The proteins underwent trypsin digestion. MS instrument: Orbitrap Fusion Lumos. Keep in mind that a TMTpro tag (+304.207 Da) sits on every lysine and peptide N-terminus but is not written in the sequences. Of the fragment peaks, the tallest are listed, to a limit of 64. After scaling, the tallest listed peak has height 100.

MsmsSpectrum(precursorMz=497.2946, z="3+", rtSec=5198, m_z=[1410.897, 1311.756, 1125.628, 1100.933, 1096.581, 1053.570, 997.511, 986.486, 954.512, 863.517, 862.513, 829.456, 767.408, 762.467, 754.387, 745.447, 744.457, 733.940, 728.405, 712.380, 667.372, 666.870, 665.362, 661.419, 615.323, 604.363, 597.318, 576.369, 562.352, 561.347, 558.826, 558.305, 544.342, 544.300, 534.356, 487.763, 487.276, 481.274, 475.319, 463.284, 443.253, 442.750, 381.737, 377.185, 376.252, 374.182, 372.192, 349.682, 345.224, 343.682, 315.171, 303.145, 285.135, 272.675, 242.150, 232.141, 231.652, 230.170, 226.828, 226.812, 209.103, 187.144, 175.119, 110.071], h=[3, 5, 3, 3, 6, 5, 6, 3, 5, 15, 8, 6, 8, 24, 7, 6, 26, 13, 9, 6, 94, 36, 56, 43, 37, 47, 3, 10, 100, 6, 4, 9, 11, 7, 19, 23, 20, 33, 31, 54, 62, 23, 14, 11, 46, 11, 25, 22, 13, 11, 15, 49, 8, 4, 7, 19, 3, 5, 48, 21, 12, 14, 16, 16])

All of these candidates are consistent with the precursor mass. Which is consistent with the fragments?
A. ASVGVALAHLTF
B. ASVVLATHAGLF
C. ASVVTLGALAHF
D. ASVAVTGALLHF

C, ASVVTLGALAHF. b and y ions that find a matching peak: 3 for A, 5 for B, 11 for C and 4 for D.

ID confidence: almost certain, 99%
Peak identities:
303.145 y2
374.182 y3
558.305 y5
615.323 y6
728.405 y7
829.456 y8
376.252 b1
463.284 b2
562.352 b3
661.419 b4
762.467 b5
285.135 y2-18
544.342 b3-18
744.457 b5-18
534.356 a3
242.150 internal-LGA
110.071 Imm-H